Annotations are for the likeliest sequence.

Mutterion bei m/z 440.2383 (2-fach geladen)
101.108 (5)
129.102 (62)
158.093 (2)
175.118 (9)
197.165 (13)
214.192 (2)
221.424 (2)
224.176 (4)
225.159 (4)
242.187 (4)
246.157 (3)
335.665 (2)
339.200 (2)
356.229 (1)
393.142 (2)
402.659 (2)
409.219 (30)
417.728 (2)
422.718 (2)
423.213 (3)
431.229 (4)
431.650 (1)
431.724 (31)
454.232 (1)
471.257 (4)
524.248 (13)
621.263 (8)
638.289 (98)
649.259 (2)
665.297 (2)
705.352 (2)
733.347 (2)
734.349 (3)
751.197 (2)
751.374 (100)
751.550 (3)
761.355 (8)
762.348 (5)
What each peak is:
ion	m/z
y1	175.12
y2	246.16
y3	409.22
y4	524.25
y5	638.29
y6	751.37
b2	242.19
b3	356.23
b4	471.26
b6	705.35
y1-NH3	158.09
y5-NH3	621.26
y6-NH3	734.35
b2-H2O	224.18
b2-NH3	225.16
b3-NH3	339.20
b4-NH3	454.23
a1	101.11
a2	214.19
precursor-H2O²⁺	431.23
precursor-NH3²⁺	431.72
NDY internal	393.14
Ranked matches:
- KLNDYAR [almost certain]
Molecular formula: C38H62N12O12 | Calculated mass: 878.4610 Da | Protein match: OmpA/MotB domain protein (Celly_1243, F0RGP2) | Observed mass: 878.462 Da | Order not fixed by the main ion series: none

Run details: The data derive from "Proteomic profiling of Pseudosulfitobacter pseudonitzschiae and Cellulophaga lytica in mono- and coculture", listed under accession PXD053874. The study's record names Cellulophaga lytica and Pseudosulfitobacter pseudonitzschiae. Sample details: material: cells from agar colonies; medium: RMAR agar (1.2% agar). Protein digestion was performed with trypsin. Spectra were recorded on Orbitrap Exploris 480 using HCD fragmentation.